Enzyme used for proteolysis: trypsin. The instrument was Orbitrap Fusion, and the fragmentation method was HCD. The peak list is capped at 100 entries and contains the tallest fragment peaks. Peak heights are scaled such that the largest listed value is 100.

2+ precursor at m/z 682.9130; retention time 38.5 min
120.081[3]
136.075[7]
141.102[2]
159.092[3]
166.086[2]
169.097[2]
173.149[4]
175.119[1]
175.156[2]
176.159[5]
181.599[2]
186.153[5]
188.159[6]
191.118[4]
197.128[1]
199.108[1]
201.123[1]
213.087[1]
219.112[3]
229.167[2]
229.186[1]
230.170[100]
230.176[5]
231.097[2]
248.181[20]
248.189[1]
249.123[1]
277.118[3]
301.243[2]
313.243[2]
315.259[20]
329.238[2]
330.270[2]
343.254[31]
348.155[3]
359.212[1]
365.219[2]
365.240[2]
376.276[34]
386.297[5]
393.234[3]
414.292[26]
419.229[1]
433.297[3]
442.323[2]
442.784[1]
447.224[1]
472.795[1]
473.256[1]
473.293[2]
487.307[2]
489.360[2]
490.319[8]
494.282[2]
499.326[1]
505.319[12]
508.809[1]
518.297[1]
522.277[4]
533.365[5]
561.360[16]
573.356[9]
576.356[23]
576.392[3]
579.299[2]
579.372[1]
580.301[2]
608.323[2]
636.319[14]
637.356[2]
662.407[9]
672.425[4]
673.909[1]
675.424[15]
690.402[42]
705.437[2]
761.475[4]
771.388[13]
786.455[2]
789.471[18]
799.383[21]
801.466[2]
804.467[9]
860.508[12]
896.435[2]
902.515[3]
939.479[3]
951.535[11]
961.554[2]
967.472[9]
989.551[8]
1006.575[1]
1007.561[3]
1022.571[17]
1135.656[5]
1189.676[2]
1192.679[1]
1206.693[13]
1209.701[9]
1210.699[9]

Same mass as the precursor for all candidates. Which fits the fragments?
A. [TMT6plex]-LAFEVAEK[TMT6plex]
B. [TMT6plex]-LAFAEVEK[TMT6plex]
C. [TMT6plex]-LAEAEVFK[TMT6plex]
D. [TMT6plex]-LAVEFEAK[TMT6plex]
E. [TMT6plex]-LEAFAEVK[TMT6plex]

A - [TMT6plex]-LAFEVAEK[TMT6plex]. Matched b and y ions by option: 14 for A, 10 for B, 6 for C, 8 for D and 6 for E.

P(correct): 0.99
Explained peaks: 376.276 (y1) | 505.319 (y2) | 576.356 (y3) | 675.424 (y4) | 804.467 (y5) | 951.535 (y6) | 1022.571 (y7) | 343.254 (b1) | 414.292 (b2) | 561.360 (b3) | 690.402 (b4) | 789.471 (b5) | 860.508 (b6) | 989.551 (b7) | 487.307 (y2-H2O) | 786.455 (y5-H2O) | 315.259 (a1) | 386.297 (a2) | 533.365 (a3) | 662.407 (a4) | 761.475 (a5) | 961.554 (a7) | 673.909 (p-H2O^2) | 191.118 (int. AF-CO) | 219.112 (int. AF) | 249.123 (int. FE-CO) | 277.118 (int. FE) | 348.155 (int. AFE) | 447.224 (int. AFEV) | 120.081 (imm(F)) | 230.170 (whole tag)
Looks chimeric with: [TMT6plex]-YEGGYPALTEVM[Oxidation]NK[TMT6plex] (3+, m/z 682.69): 490.319 (y2) | 522.277 (b2) | 579.299 (b3) | 636.319 (b4) | 637.356 (y3) | 799.383 (b5) | 896.435 (b6) | 967.472 (b7)